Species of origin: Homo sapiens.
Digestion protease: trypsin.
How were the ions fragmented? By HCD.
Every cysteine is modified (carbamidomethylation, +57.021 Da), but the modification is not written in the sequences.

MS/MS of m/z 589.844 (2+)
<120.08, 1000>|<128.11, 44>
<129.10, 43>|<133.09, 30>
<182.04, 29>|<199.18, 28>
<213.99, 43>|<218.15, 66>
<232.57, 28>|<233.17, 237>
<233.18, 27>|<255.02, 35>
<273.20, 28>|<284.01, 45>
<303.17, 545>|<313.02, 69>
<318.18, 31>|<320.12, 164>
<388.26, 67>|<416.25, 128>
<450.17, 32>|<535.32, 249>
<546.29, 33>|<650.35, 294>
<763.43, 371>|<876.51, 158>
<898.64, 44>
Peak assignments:
y2: 218.15
y4: 388.26
y5: 535.32
y6: 650.35
y7: 763.43
y8: 876.51
b2: 303.17
b3: 416.25
y1-H2O: 129.10
a1: 128.11
internal FGL: 318.18
internal DFG: 320.12
immonium F: 120.08
Ranked matches:
1. (+42.01)-LFLIDFGLAK (confidence 0.99)
Monoisotopic mass: 1177.6747 Da | Share of listed intensity explained: 82% | Bond coverage: 6 of 9 | Neutral mass: 1177.673 Da